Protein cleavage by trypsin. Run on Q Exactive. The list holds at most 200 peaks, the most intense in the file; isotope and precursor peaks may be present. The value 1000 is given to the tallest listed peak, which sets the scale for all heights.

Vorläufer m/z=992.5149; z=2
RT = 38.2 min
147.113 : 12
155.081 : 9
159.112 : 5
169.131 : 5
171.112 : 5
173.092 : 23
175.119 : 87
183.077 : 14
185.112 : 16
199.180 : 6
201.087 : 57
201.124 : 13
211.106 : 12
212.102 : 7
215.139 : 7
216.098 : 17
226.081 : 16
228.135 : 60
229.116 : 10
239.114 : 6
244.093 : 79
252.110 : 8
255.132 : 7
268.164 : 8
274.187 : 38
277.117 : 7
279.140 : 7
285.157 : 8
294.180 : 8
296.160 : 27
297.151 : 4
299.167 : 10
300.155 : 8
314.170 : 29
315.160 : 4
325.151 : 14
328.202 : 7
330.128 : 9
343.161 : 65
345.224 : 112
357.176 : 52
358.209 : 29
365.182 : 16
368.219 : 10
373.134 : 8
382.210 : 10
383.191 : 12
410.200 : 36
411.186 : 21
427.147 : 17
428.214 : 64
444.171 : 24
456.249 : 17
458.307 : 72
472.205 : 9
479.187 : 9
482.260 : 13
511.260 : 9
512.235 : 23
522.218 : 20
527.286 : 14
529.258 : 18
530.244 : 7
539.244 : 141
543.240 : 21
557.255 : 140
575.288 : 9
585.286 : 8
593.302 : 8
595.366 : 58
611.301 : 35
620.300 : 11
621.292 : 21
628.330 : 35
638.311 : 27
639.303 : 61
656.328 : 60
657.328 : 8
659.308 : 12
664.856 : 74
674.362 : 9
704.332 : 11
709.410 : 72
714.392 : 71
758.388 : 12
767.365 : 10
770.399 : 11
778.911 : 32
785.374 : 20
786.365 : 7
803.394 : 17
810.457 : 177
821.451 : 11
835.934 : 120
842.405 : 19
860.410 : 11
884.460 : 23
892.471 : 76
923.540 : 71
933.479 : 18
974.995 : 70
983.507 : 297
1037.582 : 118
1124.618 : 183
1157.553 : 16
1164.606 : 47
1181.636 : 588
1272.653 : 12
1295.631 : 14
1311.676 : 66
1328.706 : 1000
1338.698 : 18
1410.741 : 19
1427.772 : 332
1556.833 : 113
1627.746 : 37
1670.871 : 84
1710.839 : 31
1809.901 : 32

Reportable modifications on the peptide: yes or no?
No, none.

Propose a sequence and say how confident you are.
EALNEVFGSNITNHLAVR
Est. probability: 99%

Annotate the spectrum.
1328.706 y12 | 1181.636 y11 | 1427.772 y13 | 983.507 parent-18^2 | 1124.618 y10 | 810.457 y7 | 539.244 b5-18 | 557.255 b5 | 835.934 y15^2 | 1037.582 y9 | 345.224 y3 | 175.119 y1 | 1670.871 y15 | 244.093 int(NE) | 892.471 y16^2 | 664.856 y12^2 | 709.410 y6 | 458.307 y4 | 714.392 y13^2 | 923.540 y8 | 1311.676 y12-17 | 343.161 int(NEV) | 428.214 b4 | 639.303 b6-17 | 656.328 b6 | 228.135 int(LN) | 595.366 y5 | 201.087 b2 | 357.176 int(LNE) | 1164.606 y11-17 | 274.187 y2 | 410.200 b4-18 | 628.330 a6 | 778.911 y14^2 | 1809.901 b17 | 1710.839 b16 | 314.170 b3 | 638.311 b6-18 | 296.160 b3-18 | 173.092 a2 | 411.186 b4-17 | 785.374 b7-18 | 1410.741 y13-17 | 842.405 b8-18 | 529.258 a5 | 216.098 int(TN) | 803.394 b7 | 1157.553 b11-17 | 226.081 int(NE-18) | 325.151 int(NEV-18) | 183.077 b2-18 | 201.124 int(EV-28) | 211.106 int(EV-18) | 770.399 y14-17^2 | 860.410 b8 | 229.116 int(EV) | 252.110 int(NH) | 657.328 b6 isotope | 215.139 int(IT) | 786.365 b7-17 | 171.112 int(AV)